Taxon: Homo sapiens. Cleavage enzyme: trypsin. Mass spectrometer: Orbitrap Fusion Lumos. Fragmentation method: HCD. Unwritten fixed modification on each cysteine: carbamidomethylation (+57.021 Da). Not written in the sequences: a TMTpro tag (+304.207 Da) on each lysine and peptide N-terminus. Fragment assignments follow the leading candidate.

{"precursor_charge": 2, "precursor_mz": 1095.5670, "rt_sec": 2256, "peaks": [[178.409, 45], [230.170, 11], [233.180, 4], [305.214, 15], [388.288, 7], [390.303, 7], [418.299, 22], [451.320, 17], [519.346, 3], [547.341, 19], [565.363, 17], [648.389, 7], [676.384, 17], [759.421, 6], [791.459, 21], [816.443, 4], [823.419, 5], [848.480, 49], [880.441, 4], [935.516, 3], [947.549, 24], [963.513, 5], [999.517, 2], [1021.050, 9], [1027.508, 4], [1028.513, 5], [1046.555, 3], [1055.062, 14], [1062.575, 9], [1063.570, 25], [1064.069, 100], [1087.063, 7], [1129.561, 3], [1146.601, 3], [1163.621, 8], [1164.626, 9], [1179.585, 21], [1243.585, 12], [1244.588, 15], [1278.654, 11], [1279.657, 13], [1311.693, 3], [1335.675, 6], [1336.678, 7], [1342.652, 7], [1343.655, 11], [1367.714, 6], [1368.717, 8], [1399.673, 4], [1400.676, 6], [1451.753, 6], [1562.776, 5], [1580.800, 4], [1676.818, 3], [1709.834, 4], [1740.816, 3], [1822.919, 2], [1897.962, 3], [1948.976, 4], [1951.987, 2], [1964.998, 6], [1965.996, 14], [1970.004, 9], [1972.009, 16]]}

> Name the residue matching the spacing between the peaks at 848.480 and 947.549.
Spacing 99.069 -> valine (V), residue mass 99.068.

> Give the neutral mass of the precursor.
2189.119 Da, which is the difference m/z − 1.00728 multiplied by 2.

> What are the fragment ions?
451.320	y(1) +K
565.363	y(2) +N
791.459	y(4) +PE
848.480	y(5) +G
947.549	y(6) +V
1062.575	y(7) +D
1163.621	y(8) +T
1367.714	y(10) +GF
418.299	b(1) +L
547.341	b(2) +E
676.384	b(3) +E
823.419	b(4) +M[Oxidation]
880.441	b(5) +G
1027.508	b(6) +F
1243.585	b(8) +TD
1342.652	b(9) +V
1399.673	b(10) +G
1146.601	y(8)-NH3
759.421	b(4)-CH4SO
816.443	b(5)-CH4SO
963.513	b(6)-CH4SO
1179.585	b(8)-CH4SO
1278.654	b(9)-CH4SO
1335.675	b(10)-CH4SO
390.303	a(1)
519.346	a(2)
648.389	a(3)
999.517	a(6)
1063.570	p-CH4SO^2
1087.063	p-NH3^2
305.214	whole tag
1028.513	b(6) isotope
1164.626	y(8) isotope
1244.588	b(8) isotope
1279.657	b(9)-CH4SO isotope
1336.678	b(10)-CH4SO isotope
1368.717	y(10) isotope
1400.676	b(10) isotope

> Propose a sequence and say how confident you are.
LEEM[Oxidation]GFTDVGPENK (prob. 0.99)

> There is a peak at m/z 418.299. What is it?
m/z 418.299 = b(1); the first residue (L), charge 1+.

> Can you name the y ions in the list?
y1, y2, y4, y5, y6, y7, y8 and y10.